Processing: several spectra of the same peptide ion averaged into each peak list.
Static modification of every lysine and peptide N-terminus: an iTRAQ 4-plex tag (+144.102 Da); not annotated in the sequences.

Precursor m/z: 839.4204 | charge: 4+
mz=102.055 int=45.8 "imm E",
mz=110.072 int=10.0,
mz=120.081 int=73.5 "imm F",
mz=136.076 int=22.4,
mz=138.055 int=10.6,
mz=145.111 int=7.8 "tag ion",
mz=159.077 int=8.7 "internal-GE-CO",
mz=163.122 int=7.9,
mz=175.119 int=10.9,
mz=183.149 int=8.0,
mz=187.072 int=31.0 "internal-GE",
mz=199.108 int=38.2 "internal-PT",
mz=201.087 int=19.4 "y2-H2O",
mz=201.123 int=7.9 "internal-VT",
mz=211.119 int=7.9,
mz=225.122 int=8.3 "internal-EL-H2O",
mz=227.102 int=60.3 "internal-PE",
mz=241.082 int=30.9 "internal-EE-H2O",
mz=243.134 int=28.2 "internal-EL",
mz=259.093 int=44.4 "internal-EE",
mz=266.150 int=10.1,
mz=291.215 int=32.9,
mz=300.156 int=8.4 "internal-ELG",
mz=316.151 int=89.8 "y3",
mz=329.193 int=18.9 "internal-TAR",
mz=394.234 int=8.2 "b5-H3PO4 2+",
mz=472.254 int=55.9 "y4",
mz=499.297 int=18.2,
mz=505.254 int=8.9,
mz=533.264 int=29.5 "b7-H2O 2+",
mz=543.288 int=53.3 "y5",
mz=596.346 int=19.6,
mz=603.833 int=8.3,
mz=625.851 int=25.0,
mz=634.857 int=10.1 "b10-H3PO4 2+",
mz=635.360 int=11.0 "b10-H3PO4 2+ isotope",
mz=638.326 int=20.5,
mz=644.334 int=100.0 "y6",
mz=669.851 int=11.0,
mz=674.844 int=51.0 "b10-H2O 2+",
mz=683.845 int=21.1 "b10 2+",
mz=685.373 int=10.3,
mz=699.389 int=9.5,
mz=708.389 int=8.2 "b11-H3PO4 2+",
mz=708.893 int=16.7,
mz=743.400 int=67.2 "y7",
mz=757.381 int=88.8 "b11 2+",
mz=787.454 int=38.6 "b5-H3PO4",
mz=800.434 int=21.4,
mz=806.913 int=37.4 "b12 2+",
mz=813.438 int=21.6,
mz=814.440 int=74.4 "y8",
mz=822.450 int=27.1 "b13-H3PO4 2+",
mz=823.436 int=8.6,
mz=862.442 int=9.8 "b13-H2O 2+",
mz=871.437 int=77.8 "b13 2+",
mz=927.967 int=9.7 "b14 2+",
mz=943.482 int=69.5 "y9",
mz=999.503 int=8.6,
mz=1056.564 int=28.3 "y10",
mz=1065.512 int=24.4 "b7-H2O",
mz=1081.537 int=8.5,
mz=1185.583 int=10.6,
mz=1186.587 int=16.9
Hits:
* AEKTS(ph)PTPSVFVELGEEELEAVTARPEA 80%
* AEKT(ph)SPTPSVFVELGEEELEAVTARPEA 15%
The doubt is over which residue is modified.
Protein: Bcl-2-like protein 13 (Bcl2l13, P59017) | Organism: Mus musculus

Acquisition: The biological source of the sample is Mus musculus. MS/MS fragmentation: HCD.